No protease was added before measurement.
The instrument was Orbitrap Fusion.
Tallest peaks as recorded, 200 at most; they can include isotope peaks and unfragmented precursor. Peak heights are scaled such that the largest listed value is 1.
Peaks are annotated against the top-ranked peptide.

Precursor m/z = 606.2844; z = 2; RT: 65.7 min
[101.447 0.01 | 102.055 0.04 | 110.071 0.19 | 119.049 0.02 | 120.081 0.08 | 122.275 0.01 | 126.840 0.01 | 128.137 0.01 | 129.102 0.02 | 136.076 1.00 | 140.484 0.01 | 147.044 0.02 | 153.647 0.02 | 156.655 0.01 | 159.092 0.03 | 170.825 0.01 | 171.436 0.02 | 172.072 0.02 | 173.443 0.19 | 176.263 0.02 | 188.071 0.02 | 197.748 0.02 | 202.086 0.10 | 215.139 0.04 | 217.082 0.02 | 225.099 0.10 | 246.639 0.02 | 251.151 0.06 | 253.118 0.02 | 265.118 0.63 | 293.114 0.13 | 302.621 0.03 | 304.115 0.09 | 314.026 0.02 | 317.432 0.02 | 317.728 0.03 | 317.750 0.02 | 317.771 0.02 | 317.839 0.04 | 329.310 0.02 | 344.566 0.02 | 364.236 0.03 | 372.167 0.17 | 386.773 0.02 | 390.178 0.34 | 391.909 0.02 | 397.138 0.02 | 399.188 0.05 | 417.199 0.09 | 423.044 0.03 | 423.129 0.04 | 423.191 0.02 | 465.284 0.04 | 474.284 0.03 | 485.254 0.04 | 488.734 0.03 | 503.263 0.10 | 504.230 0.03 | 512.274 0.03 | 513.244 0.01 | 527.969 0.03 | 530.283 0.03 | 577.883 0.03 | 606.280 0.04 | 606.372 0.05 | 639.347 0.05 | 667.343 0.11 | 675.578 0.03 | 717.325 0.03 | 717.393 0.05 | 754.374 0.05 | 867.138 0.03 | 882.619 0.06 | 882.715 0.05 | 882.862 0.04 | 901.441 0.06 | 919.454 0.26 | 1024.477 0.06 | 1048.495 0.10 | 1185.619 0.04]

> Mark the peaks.
immonium E	102.055
immonium H	110.071
immonium F	120.081
immonium Y	136.076
int. TL	215.139
int. ES	217.082
int. HS	225.099
int. LH	251.151
y2	253.118
a2	265.118
b2	293.114
int. SDT	304.115
int. LLH	364.236
y3-H2O	372.167
y3	390.178
int. SDTL	417.199
int. TLLH	465.284
y4-H2O	485.254
y4	503.263
p++	606.280
y6	717.393
y8-H2O	901.441
y8	919.454
y9	1048.495

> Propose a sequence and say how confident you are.
YESDTLLHSF
How sure: firm, 99%
Other contenders: none

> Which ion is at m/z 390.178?
Assignment for m/z 390.178: y3, i.e. the last 3 residues (HSF), charge 1+.

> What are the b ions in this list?
b2.